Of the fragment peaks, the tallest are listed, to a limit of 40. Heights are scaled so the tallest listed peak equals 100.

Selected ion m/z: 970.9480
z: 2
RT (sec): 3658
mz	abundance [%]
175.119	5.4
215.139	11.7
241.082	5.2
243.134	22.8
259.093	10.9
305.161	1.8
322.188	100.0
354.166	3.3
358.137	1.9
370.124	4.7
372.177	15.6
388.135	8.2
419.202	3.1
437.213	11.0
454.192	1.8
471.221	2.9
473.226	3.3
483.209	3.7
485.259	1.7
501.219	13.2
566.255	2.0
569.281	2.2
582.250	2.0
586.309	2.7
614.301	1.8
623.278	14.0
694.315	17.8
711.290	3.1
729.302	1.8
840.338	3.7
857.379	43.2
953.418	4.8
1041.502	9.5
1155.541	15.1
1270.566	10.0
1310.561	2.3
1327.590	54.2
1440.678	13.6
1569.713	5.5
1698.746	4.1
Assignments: y1 +R (175.12), y2 +F (322.19), y3 +N(deam) (437.21), y4 +E (566.26), y5 +G (623.28), y6 +A (694.32), y7 +Y (857.38), y9 +AI (1041.50), y10 +N (1155.54), y11 +D (1270.57), y12 +G (1327.59), y13 +L (1440.68), y14 +E (1569.71), y15 +E (1698.75), b2 +IE (243.13), b3 +E (372.18), b4 +E (501.22), b5 +L (614.30), y2-NH3 (305.16), y3-H2O (419.20), y12-NH3 (1310.56), b3-H2O (354.17), b4-H2O (483.21), b9-H2O (953.42), a2 (215.14), a4 (473.23), a5 (586.31), EE-H2O internal (241.08), EE internal (259.09), GDNA internal (358.14), EEE-H2O internal (370.12), EEE internal (388.14)
ID: IEEELGDNAIYAGEN(deam)FR [99%]
Mods: deamidation on N15
Molecular formula: C84H125N21O32
Monoisotopic mass: 1939.8800 Da
Mass error: +0.8 ppm
Backbone bonds with an ion: 14 of 16

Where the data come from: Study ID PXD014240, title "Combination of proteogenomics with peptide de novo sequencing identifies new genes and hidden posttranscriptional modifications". Taxon: Sordaria macrospora. Mycelium ground in liquid nitrogen, buffer extraction, ethanol precipitation, trypsin or GluC digestion; fractionated peptides on Ultimate 3000 nanoLC with Q Exactive HF, or unfractionated on Orbitrap Fusion Lumos for label-free quantification and PRM; PEAKS searches. Sample conditions: strain: R19027 (wild type); genotype: wild type; genome: PRJNA391581; material: mycelium; time: 7 days; medium: BMM liquid medium; method: trypsin digestion, pH 8. Enzymatic digestion was performed using trypsin.